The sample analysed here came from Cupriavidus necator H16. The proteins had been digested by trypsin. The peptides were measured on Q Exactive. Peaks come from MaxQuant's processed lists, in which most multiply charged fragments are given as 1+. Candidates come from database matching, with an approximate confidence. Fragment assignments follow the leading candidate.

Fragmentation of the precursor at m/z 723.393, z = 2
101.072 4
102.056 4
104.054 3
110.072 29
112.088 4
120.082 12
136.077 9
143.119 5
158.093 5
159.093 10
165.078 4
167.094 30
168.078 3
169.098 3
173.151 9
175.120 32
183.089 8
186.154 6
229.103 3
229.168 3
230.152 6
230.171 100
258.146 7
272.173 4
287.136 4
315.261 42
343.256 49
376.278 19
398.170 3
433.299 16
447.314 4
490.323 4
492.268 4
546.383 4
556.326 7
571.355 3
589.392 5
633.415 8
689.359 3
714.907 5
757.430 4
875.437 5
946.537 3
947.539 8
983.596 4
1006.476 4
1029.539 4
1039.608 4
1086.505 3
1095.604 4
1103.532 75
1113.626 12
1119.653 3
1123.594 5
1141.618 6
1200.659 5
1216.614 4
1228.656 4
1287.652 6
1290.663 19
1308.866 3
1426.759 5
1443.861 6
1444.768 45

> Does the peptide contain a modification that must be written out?
Yes. Modification list: a TMT 6/10/11-plex tag on the N-terminus.

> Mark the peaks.
imm E = 102.06, imm M = 104.05, imm R-NH3 = 112.09, y1-NH3 = 158.09, imm W = 159.09, y1 = 175.12, cleaved tag = 230.17, y2-NH3 = 287.14, a1 = 315.26, b1 = 343.26, b3 = 571.36, y6 = 689.36, b4 = 757.43, y7 = 875.44, y8 = 1006.48, b7 = 1029.54, y9-NH3 = 1086.51, y9 = 1103.53

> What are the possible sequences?
[TMT6plex]-IPMWSNAIER
Match probability: 99%

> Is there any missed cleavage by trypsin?
No.

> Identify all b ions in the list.
b1, b3, b4 and b7.

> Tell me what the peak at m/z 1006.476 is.
The ion y8 gives the peak at m/z 1006.476; it corresponds to the last 8 residues (MWSNAIER), charge 1+.